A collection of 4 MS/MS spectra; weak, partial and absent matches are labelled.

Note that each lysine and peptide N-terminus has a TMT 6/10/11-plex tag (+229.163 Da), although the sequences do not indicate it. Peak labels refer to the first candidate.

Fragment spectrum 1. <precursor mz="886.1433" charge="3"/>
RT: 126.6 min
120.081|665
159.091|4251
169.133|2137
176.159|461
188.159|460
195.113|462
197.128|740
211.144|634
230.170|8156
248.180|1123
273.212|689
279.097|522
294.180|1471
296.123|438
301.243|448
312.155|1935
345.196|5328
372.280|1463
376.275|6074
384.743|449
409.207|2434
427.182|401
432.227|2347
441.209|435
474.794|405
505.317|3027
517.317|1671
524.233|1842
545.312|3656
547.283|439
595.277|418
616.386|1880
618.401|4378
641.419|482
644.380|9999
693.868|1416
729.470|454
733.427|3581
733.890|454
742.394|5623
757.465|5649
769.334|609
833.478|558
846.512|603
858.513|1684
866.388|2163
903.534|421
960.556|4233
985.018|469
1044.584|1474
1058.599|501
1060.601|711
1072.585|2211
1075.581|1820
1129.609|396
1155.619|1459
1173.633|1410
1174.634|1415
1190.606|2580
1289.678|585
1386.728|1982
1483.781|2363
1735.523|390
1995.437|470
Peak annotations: y1 +K 376.275, y2 +E 505.317, y3 +I 618.401, y4 +D 733.427, y5 +L 846.512, y6 +G 903.534, y7 +G 960.556, y8 +D 1075.581, y9 +D 1190.606, y10 +V 1289.678, y11 +P 1386.728, y11(2+) 693.868, y12 +P 1483.781, y12(2+) 742.394, b1 +D 345.196, b2 +S 432.227, b3 +I 545.312, b4 +V 644.380, b5 +L 757.465, b7 +EW 1072.585, b8 +T 1173.633, b8-H2O 1155.619, a3 517.317, a4 616.386, a5 729.470, a7 1044.584, int(PV-CO) 169.133, int(PP) 195.113, int(PV) 197.128, int(PPV) 294.180, int(PVD) 312.155, int(PPVD) 409.207, int(PVDD) 427.182, int(PPVDD) 524.233, imm. W 159.091, tag ion 230.170, b8+i 1174.634
Proposed peptides: {"DSIVLEWTPPVDDGGLDIEK": 0.99}
PTMs: only the fixed ones; Mass error: +1.2 ppm; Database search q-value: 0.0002

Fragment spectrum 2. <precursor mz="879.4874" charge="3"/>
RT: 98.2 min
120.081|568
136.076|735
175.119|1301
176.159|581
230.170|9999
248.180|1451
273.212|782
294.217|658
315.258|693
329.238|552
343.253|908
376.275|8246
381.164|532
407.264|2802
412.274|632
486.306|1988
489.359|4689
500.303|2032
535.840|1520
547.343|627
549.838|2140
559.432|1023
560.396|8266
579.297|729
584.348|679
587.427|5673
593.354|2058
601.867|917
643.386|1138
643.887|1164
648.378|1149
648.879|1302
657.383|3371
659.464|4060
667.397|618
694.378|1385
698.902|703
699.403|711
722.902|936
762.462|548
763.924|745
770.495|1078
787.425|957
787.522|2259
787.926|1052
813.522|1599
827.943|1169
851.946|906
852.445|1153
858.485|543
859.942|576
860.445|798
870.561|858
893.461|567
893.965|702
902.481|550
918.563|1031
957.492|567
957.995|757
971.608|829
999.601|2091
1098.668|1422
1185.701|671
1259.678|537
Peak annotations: y1 +K 376.275, y2 +L 489.359, y3 +A 560.396, y4 +V 659.464, y5 +Q 787.522, b1 +K 587.427, b1(2+) 294.217, b3 +PE 813.522, b3(2+) 407.264, b4 +W 999.601, b4(2+) 500.303, b5 +V 1098.668, b5(2+) 549.838, b6 +S 1185.701, b6(2+) 593.354, b7(2+) +Q 657.383, b8(2+) +M 722.902, b9(2+) +E 787.425, b10(2+) +E 851.946, y5-NH3 770.495, y6-CH4SO 870.561, y9-CH4SO 1259.678, b6-H2O(2+) 584.348, b7-H2O(2+) 648.378, a1 559.432, a4 971.608, tag ion 230.170, b7-H2O(2+)+i 648.879, b9(2+)+i 787.926, b10(2+)+i 852.445
Proposed peptides: {"KPEWVSQMEEM(ox)QVALK": 0.80, "KPEWVSQM(ox)EEMQVALK": 0.15}
The peaks do not settle the modification site.

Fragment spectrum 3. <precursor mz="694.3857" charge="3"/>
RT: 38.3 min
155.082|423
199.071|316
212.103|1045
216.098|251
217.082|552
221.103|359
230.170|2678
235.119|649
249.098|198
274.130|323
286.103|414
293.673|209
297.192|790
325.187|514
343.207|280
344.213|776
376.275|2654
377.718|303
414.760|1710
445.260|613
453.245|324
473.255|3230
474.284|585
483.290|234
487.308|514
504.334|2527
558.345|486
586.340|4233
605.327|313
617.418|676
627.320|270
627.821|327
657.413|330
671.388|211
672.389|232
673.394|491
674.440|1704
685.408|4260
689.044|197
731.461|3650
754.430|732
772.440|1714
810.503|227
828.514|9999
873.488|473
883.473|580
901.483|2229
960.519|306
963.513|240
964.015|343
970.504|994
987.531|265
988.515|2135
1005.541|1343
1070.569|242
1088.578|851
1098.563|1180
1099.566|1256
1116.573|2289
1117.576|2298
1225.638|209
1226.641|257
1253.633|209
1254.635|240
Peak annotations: y1 +K 376.275, y2 +Q 504.334, y3 +L 617.418, y4 +G 674.440, y5 +G 731.461, y6 +P 828.514, y6(2+) 414.760, y7(2+) +H 483.290, b1 +N 344.213, b2 +E 473.255, b3 +I 586.340, b4 +V 685.408, b5 +S 772.440, b6 +E 901.483, b7 +S 988.515, b8 +Q 1116.573, b9 +H 1253.633, b9(2+) 627.320, y2-NH3 487.308, y4-NH3 657.413, b5-H2O 754.430, b6-H2O 883.473, b7-H2O 970.504, b8-H2O 1098.563, a2 445.260, a3 558.345, a6 873.488, a7 960.519, a8 1088.578, a9 1225.638, int(PG) 155.082, int(SE-H2O) 199.071, int(PGG) 212.103, int(SQ) 216.098, int(SE) 217.082, int(HP) 235.119, int(PGGL) 325.187, int(PGGLQ) 453.245, tag ion 230.170, b9(2+)+i 627.821, b8-H2O+i 1099.566, b8+i 1117.576, a9+i 1226.641, b9+i 1254.635
Proposed peptides: {"NEIVSESQHPGGLQK": 0.99}
PTMs: only the fixed ones; Mass error: +1.6 ppm; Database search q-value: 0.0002

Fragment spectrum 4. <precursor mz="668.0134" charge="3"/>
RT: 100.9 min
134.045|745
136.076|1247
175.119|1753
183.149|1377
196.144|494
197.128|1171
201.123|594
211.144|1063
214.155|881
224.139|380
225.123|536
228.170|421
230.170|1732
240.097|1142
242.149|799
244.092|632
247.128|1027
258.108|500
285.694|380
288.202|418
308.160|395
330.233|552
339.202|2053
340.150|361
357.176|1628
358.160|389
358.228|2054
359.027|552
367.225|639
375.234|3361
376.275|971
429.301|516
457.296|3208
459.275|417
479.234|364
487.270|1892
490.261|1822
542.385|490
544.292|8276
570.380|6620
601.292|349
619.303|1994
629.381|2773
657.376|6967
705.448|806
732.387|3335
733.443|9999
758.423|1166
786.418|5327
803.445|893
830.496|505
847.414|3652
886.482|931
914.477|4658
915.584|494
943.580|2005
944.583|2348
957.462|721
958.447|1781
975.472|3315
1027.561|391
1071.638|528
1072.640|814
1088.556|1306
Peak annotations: y1 +R 175.119, y2 +L 288.202, y3 +S 375.234, y4 +D 490.261, y5 +E 619.303, y6 +L 732.387, y7 +D 847.414, y8 +Q 975.472, y9 +I 1088.556, b2 +GA 358.228, b3 +E 487.270, b4 +G 544.292, b5 +L 657.376, b6 +E 786.418, b7 +Q 914.477, b8 +I 1027.561, y5-H2O 601.292, y8-H2O 957.462, y8-NH3 958.447, y8-H2O(2+) 479.234, a2 330.233, a3 459.275, a5 629.381, a6 758.423, a7 886.482, int(SL) 201.123, int(QI-CO) 214.155, int(EQ-H2O) 240.097, int(QI) 242.149, int(QD) 244.092, int(EQ) 258.108, int(DLE-H2O) 340.150, int(IQD) 357.176, int(DLE) 358.160, tag ion 230.170
Proposed peptides: {"GAEGLEQIQDLEDSLR": 0.99}
PTMs: only the fixed ones; Mass error: -1.7 ppm; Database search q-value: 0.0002

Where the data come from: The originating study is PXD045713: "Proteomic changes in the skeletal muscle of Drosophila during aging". The sample is from Drosophila melanogaster. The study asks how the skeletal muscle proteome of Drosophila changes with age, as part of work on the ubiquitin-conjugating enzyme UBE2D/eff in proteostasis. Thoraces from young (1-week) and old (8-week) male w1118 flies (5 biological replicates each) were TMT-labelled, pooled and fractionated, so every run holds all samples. Protease for the digest: trypsin. These are HCD spectra acquired on Orbitrap Fusion.